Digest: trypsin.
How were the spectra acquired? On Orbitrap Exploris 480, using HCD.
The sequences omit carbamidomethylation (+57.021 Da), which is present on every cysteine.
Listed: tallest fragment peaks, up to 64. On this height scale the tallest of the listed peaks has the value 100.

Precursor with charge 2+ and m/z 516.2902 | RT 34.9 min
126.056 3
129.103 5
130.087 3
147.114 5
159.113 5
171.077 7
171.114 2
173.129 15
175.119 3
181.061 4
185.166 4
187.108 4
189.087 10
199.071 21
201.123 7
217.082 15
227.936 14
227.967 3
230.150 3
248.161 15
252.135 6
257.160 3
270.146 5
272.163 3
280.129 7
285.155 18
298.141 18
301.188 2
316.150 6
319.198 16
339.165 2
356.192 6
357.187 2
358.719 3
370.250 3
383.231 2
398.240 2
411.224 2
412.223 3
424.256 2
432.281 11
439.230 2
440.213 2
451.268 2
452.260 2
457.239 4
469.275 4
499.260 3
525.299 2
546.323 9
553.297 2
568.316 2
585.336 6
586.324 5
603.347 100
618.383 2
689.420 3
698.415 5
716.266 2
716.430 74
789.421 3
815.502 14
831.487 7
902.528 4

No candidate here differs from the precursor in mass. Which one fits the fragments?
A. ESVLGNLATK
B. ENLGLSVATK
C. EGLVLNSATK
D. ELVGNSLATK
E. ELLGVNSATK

Answer: A
For the b and y ions, the match counts are 12 for A, 5 for B, 4 for C, 5 for D and 4 for E.

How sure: 0.99
Marked peaks:
- 603.347: y6
- 716.430: y7
- 199.071: b2-18
- 298.141: b3-18
- 285.155: LGN internal
- 319.198: y3
- 248.161: y2
- 217.082: b2
- 815.502: y8
- 432.281: y4
- 189.087: a2
- 546.323: y5
- 316.150: b3
- 356.192: GNLA internal
- 585.336: y6-18
- 147.114: y1
- 129.103: y1-18
- 159.113: SV-28 internal
- 586.324: y6-17
- 698.415: y7-18
- 187.108: SV internal
- 902.528: y9
- 230.150: y2-18
- 358.719: y7^2
- 130.087: y1-17
- 411.224: b4-18
- 171.114: LG internal
- 398.240: LGNL internal
- 301.188: y3-18